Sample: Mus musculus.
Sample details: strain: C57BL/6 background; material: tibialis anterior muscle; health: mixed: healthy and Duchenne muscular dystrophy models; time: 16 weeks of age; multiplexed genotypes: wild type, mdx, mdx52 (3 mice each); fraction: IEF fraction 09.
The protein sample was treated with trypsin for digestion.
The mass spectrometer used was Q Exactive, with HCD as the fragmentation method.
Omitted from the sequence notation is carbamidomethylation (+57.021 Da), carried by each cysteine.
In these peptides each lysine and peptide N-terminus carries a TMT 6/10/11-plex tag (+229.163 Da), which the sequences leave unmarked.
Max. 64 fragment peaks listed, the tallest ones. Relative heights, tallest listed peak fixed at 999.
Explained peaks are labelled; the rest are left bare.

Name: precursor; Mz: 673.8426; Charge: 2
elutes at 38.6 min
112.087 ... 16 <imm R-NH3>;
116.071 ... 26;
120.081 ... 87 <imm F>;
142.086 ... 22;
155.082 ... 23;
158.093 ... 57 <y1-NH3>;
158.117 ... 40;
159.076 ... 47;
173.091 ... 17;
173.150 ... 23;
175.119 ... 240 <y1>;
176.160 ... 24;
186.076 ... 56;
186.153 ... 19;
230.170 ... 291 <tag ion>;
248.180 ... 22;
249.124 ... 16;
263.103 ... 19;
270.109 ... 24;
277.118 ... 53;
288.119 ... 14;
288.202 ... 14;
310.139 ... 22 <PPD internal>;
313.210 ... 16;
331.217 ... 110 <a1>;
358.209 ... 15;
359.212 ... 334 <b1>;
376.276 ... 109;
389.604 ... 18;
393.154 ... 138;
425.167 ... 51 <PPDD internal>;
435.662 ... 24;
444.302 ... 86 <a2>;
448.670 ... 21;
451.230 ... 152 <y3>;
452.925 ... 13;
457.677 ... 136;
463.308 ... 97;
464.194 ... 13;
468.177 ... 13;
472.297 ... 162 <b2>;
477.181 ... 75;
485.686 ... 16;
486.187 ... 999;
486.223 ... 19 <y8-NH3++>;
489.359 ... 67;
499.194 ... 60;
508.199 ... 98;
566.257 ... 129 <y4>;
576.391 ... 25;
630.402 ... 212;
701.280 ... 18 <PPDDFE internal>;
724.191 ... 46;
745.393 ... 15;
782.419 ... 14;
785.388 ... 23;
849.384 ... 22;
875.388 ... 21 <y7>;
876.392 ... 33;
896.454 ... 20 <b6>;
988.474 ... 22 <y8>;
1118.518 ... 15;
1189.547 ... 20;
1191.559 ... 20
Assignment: EIPPDDFER
Conf.: 95%
Mods: only the fixed ones; Monoisotopic mass: 1345.6717 Da; Mass error: -0.8 ppm; Explained intensity: 39%; Taxon: Mus musculus; Precursor neutral mass: 1345.671 Da; Order not shown by the fragments: P3-D5, F7-E8